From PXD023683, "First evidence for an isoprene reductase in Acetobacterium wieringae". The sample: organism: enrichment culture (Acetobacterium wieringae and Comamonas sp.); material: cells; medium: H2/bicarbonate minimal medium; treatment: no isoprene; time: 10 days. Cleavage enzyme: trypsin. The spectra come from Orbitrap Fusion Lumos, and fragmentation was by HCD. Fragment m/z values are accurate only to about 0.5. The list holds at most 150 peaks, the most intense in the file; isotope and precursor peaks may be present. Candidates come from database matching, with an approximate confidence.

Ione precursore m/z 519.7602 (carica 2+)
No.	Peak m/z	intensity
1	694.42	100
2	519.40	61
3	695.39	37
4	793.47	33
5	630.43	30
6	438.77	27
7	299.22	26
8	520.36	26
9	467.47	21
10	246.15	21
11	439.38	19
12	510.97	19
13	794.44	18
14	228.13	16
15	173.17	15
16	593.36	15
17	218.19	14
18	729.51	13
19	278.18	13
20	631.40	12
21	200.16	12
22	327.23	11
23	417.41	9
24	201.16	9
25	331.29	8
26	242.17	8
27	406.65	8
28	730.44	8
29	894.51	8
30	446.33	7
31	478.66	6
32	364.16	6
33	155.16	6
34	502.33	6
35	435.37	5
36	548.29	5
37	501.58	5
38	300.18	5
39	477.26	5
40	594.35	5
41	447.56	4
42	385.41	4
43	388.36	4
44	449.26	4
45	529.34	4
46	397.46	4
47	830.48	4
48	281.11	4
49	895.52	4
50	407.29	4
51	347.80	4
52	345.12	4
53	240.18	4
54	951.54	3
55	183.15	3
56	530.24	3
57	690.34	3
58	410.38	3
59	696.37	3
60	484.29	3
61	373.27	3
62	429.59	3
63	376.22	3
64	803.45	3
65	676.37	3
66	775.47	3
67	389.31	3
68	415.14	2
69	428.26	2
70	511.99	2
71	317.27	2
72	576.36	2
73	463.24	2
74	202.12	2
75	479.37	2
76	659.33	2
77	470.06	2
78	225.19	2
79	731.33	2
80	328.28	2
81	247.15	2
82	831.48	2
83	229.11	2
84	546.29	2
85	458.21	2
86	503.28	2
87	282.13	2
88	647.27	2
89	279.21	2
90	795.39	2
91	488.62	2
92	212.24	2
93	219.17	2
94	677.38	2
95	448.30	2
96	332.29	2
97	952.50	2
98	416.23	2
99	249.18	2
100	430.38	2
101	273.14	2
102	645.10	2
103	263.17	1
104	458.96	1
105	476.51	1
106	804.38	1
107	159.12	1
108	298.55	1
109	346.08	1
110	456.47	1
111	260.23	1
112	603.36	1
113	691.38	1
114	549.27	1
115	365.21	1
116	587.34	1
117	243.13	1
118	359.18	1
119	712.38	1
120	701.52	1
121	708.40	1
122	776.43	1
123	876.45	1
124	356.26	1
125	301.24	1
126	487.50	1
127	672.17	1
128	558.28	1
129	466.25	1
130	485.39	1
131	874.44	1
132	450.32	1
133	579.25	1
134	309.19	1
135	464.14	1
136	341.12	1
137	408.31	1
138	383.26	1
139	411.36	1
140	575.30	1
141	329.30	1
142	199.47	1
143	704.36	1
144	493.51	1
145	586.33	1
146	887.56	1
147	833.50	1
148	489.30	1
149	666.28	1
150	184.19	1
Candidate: SGTVTM(ox)DIAK, 0.99
PTMs: oxidation on M6; Monoisotopic mass: 1037.5063 Da; Precursor error: -0.4 ppm; Bond coverage: 5 of 9; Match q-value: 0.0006; Order taken from the database: T5-D7, I8-K10
Peak assignments: {"200.16": "y2-H2O", "218.19": "y2 or a3", "228.13": "b3-H2O", "246.15": "b3", "317.27": "a4", "327.23": "b4-H2O", "331.29": "y3", "438.77": "y8-H2O²⁺", "467.47": "y9-H2O²⁺", "510.97": "prec-H2O²⁺", "593.36": "y5 or b6", "676.37": "y6-H2O", "690.34": "b7-H2O", "691.38": "b7-H2O 13C", "694.42": "y6", "695.39": "y6 13C", "775.47": "y7-H2O", "793.47": "y7", "794.44": "y7 13C", "803.45": "b8-H2O", "804.38": "b8-H2O 13C", "894.51": "y8", "895.52": "y8 13C", "951.54": "y9", "952.50": "y9 13C"}